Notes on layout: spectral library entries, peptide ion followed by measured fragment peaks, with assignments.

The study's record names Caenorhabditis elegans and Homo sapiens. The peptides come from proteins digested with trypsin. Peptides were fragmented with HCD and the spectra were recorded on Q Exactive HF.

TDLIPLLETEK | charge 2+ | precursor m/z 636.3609
(101.072 24)
(102.056 18) [imm(E)]
(110.072 29)
(112.113 12)
(120.081 75)
(129.103 63) [y1-H2O]
(130.087 29) [y1-NH3]
(136.076 35)
(142.123 13)
(147.113 46) [y1]
(159.092 10)
(169.098 8)
(169.134 14)
(171.077 9)
(171.113 8)
(173.129 38)
(175.119 29)
(180.102 21)
(183.114 10)
(183.150 29)
(185.165 8)
(186.125 10)
(187.108 10)
(187.145 33)
(189.087 13) [a2]
(197.129 22)
(199.181 34)
(200.138 8)
(201.123 35)
(211.144 32)
(215.139 33)
(217.082 86) [b2]
(225.197 17)
(226.120 8)
(227.103 11)
(227.175 9)
(228.135 15)
(229.119 18)
(240.135 10)
(243.109 12)
(243.135 17)
(244.166 13)
(258.147 11) [y2-H2O]
(261.126 11)
(280.165 10)
(284.161 10)
(298.178 14)
(302.172 13) [a3]
(312.155 12) [b3-H2O]
(324.228 10) [internal-LIP]
(330.166 95) [b3]
(342.179 13)
(377.204 20) [y3]
(415.246 13)
(453.271 18) [internal-PLLE]
(506.250 14) [y4]
(541.301 9)
(619.333 20) [y5]
(624.384 11)
(624.727 13)
(626.850 9)
(811.457 9) [y7-H2O]
(829.467 100) [y7]
(942.549 8) [y8]
Confidence: very high

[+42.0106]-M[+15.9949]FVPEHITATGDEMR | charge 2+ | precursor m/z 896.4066
(129.102 24)
(130.087 11)
(136.076 29)
(147.113 29)
(152.057 7)
(169.097 11)
(175.119 15) [y1]
(190.054 95) [b1]
(195.076 9)
(199.071 6)
(199.108 14) [internal-PE-CO]
(212.103 9) [internal-ATG-H2O]
(213.087 8)
(215.139 6) [internal-IT]
(219.150 33)
(223.155 8) [internal-HI-CO]
(226.155 15)
(227.102 29) [internal-PE]
(228.134 10)
(230.114 17) [internal-ATG]
(231.114 8)
(240.134 8)
(241.081 6)
(244.166 100)
(249.124 17)
(251.150 9) [internal-HI]
(258.108 10)
(273.123 21) [b2-CH4SO]
(306.159 15) [y2]
(309.126 10) [a2]
(337.121 58) [b2]
(340.188 9)
(364.161 19) [internal-PEH]
(369.185 6)
(407.228 15)
(408.182 11)
(435.203 17) [y3]
(436.191 10) [b3]
(454.230 11)
(508.277 7)
(565.769 18) [y10²⁺]
(616.324 7)
(635.279 7)
(636.335 6)
(660.806 6)
(678.813 23) [y12²⁺]
(708.298 8) [y6]
(779.330 12) [y7]
(838.408 10)
(839.399 12)
(864.394 7)
(866.897 13)
(880.385 43) [y8]
(881.922 6)
(886.887 7)
(887.372 7)
(962.442 11)
(993.476 19) [y9]
(1061.508 7)
(1130.528 18) [y10]
(1175.545 7)
(1259.576 7) [y11]
(1339.594 9) [b12-H2O]
(1356.623 97) [y12]
Confidence: very high

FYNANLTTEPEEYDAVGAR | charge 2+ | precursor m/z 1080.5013
(152.057 4)
(158.093 5) [y1-NH3]
(175.119 11) [y1]
(186.088 15) [internal-NA]
(228.134 5) [internal-NL]
(233.130 5)
(260.197 5)
(261.123 8)
(278.114 25) [internal-YN]
(283.144 28) [a2]
(300.130 10) [internal-NAN]
(303.178 16) [y3]
(311.138 16) [b2]
(312.050 5)
(332.161 39)
(333.159 6)
(349.152 7) [internal-YNA]
(363.135 7)
(373.281 9)
(377.183 8)
(402.245 5) [y4]
(413.216 7) [internal-NANL]
(417.253 13)
(425.182 18) [b3]
(444.319 10)
(445.246 35)
(468.223 4) [a4]
(473.283 45) [y5]
(496.218 8) [b4]
(528.245 4)
(548.217 8)
(558.332 11)
(565.244 7)
(588.314 5) [y6]
(593.235 9) [b5-NH3]
(610.266 4) [b5]
(661.304 7)
(678.331 6)
(680.340 6)
(691.313 6)
(704.436 49)
(705.316 6)
(708.336 15)
(722.354 6)
(723.351 11) [b6]
(751.379 12) [y7]
(793.420 5)
(803.505 5)
(804.387 4)
(821.421 18)
(880.425 7) [y8]
(934.506 5)
(1046.527 5)
(1106.514 100) [y10]
(1217.556 6) [y11-H2O]
(1235.558 19) [y11]
(1305.671 4)
(1336.602 35) [y12]
(1419.651 6) [y13-H2O]
(1437.652 59) [y13]
(1550.727 15) [y14]
(1647.755 6) [y15-NH3]
(1664.778 13) [y15]
(1735.822 6) [y16]
Confidence: very high

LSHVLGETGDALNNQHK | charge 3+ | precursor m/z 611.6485
(128.082 13)
(129.103 32) [y1-H2O]
(130.086 28) [y1-NH3]
(136.076 17)
(147.113 50) [y1]
(156.077 11)
(157.133 17)
(159.077 26) [internal-TG]
(171.113 14) [internal-LG]
(175.119 24)
(185.165 30) [internal-VL-CO]
(187.071 24) [internal-GE]
(199.108 15)
(201.124 10) [b2]
(209.141 22) [internal-HV-CO]
(213.161 12) [internal-VL]
(225.100 23) [internal-SH]
(227.102 13)
(228.135 10) [internal-LN]
(237.135 28) [internal-HV]
(249.098 11)
(266.124 10) [internal-QH]
(266.161 25) [y2-H2O]
(270.108 10)
(274.103 30) [internal-TGD]
(284.171 52) [y2]
(300.159 10)
(302.161 15)
(320.172 36) [b3-H2O]
(324.166 17) [internal-SHV]
(338.182 90) [b3]
(353.140 12)
(354.128 15)
(377.203 21) [y6²⁺]
(395.205 13) [y3-NH3]
(409.257 21) [a4]
(412.229 10) [y3]
(412.723 19) [y7²⁺]
(437.251 60) [b4]
(470.235 10) [y8²⁺]
(494.206 14)
(496.252 12) [b10-H2O²⁺]
(505.254 21) [b10²⁺]
(509.248 10) [y4-NH3]
(526.271 27) [y4]
(536.278 11)
(549.270 17) [y10²⁺]
(550.337 30) [b5]
(594.292 13)
(606.268 11)
(607.368 14)
(623.296 47) [y5-NH3]
(640.318 100) [y5]
(642.303 11) [y12²⁺]
(736.395 39) [b7]
(753.403 53) [y6]
(809.374 13)
(824.437 30) [y7]
(880.417 11)
(939.468 16) [y8]
(996.483 27) [y9]
(1009.497 23) [b10]
(1080.531 21) [b11]
(1097.535 15) [y10]
Confidence: very high